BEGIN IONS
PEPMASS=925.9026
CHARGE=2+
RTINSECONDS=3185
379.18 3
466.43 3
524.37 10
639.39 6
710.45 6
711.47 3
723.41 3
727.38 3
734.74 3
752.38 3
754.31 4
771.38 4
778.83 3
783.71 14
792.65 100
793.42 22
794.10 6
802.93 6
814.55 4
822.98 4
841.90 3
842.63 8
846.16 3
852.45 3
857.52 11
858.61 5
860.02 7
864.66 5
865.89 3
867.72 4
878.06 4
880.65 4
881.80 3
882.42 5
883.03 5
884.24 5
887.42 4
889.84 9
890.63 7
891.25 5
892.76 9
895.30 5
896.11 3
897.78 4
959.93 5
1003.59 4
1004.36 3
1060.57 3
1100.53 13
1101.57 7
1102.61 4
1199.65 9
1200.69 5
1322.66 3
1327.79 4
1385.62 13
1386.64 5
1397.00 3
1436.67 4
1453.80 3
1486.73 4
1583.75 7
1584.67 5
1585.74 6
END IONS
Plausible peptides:
1. APVPTGEVY(ph)FADSFDR (very high)
Mods: phosphorylation on Y9; Molecular formula: C81H116N19O29P; Theoretical neutral mass: 1849.7924 Da; Mass error: -0.9 ppm; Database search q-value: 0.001; Protein: Calnexin (CANX, P27824); Protein positions: 62-77; Order taken from the database: A1-V3, G6-E7, S13-R16
Explained peaks: b5 = 466.43, y4 = 524.37, y5 = 639.39, y6 = 710.45, y6 M+1 = 711.47, y13-H2O++ = 783.71, y13++ = 792.65, y7 = 857.52, y7 M+1 = 858.61, y8 = 1100.53, y8 M+1 = 1101.57, y9 = 1199.65, y9 M+1 = 1200.69, b12 = 1327.79, y11 = 1385.62, y11 M+1 = 1386.64, y12 = 1486.73, y13 = 1583.75, y13 M+1 = 1584.67

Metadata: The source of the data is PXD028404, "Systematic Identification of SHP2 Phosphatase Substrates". organism=Homo sapiens. The study identifies direct substrates of the tyrosine phosphatase SHP2 (PTPN11) by combining three phosphoproteomic experiments in SHP2-knockout HEK293 cells re-expressing wild-type or substrate-trapping (C459S/D425A) SHP2 after EGF stimulation. The experiments are pull-down of the trapping mutant complex, global phosphotyrosine profiling, and an in vitro dephosphorylation assay of vanadate-released trapped substrates. DOK1 pull-downs were used for validation. EGF-stimulated HEK293 cells; tryptic digestion; phosphopeptides enriched by PolyMAC after immunoprecipitation, or by PT66 pY antibody plus PolyMAC for global analysis; LC-MS/MS on LTQ Orbitrap Velos; Proteome Discoverer 2.2. Sample conditions: strain: HEK293 SHP2 knockout; material: cells; genotype: wild-type SHP2; treatment: EGF; extract: global, PT66 phosphotyrosine antibody and PolyMAC enrichment. Proteins were digested with trypsin. Spectra were recorded on LTQ Orbitrap Velos using CID fragmentation. Fragment m/z values are accurate only to about 0.5.